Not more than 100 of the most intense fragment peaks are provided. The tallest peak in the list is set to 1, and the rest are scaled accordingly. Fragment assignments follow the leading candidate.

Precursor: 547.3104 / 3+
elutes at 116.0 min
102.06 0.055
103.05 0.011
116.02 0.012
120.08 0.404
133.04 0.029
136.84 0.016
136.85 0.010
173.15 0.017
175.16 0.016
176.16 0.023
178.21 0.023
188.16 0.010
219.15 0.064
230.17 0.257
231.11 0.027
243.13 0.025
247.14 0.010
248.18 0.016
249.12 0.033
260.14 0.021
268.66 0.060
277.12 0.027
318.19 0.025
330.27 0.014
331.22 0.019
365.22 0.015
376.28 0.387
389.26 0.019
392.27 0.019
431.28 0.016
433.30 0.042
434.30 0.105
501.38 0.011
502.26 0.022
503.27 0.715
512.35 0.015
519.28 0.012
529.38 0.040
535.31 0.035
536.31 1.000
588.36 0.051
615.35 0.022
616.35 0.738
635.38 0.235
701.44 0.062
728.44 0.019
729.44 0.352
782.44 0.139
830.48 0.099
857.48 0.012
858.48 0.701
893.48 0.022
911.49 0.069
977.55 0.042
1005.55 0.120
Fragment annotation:
376.28,y_1 +K[TMT6plex]
536.31,y_2 +C[Carbamidomethyl]
268.66,y_2²⁺
635.38,y_3 +V
318.19,y_3²⁺
782.44,y_4 +F
911.49,y_5 +E
331.22,b_1 +[TMT6plex]-T
503.27,b_3 +GD
616.35,b_4 +I
729.44,b_5 +I
858.48,b_6 +E
1005.55,b_7 +F
519.28,y_2-NH3
260.14,y_2-NH3²⁺
893.48,y_5-H2O
588.36,a_4
701.44,a_5
830.48,a_6
977.55,a_7
219.15,internal FV-CO
243.13,internal IE
247.14,internal FV
249.12,internal EF-CO
277.12,internal EF
102.06,E immonium
120.08,F immonium
133.04,C(cam) immonium
230.17,whole tag
Suggested sequence: [TMT6plex]-TGDIIEFVC[Carbamidomethyl]K[TMT6plex], probability 0.99
Mods: a TMT 6/10/11-plex tag on the N-terminus, carbamidomethylation on C9 and a TMT 6/10/11-plex tag on K10 | Elemental formula: C68[13C]8H124N14[15N]2O21S | Intensity explained: 91% | Protein match: Sushi domain-containing protein (LOC101085428, A0ABI7WAM4) | Location: 300-309 | Taxon: Felis catus | Observed mass: 1638.909 Da | Residues whose order the peaks leave open: G2-D3

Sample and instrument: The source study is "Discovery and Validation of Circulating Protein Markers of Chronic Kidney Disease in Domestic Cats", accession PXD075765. The sample comes from Felis catus. Proteolysis: trypsin. Note that the instrument was Orbitrap Fusion Lumos.